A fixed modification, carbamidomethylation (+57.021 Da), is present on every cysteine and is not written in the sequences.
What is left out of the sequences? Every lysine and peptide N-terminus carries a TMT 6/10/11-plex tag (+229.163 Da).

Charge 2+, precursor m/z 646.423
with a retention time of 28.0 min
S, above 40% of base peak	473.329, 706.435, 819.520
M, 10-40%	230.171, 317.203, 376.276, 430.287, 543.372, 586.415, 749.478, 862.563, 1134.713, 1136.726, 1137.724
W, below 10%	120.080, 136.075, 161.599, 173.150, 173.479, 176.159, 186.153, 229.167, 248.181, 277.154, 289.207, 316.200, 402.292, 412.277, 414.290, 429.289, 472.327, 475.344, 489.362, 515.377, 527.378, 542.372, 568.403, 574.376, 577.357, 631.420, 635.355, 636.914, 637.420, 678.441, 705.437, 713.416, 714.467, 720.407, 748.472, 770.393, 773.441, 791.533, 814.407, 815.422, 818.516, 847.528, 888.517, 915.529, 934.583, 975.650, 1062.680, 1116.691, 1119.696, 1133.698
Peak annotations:
376.276: y1 +K
473.329: y2 +P
586.415: y3 +L
749.478: y4 +Y
862.563: y5 +L
975.650: y6 +I
317.203: b1 +S
430.287: b2 +I
543.372: b3 +L
706.435: b4 +Y
819.520: b5 +L
568.403: y3-H2O
412.277: b2-H2O
289.207: a1
402.292: a2
515.377: a3
678.441: a4
637.420: precursor-H2O++
277.154: LY internal
136.075: imm(Y)
230.171: cleaved tag
Peptide call: SILYLPK
ID confidence: very strong, 99%
Alternatives: -
Formula: C57[13C]8H108N10[15N]2O14
Calculated mass: 1290.8317 Da
Matched intensity: 74%
Cleavages seen: 6 of 6
Order not fixed by the main ion series: none

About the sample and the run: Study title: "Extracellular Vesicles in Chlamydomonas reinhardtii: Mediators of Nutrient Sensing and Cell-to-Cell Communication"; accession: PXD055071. Sample: Chlamydomonas reinhardtii. Experimental condition: material: extracellular vesicles from culture medium. The sample was digested using trypsin. Instrument: Orbitrap Fusion (fragmentation by HCD).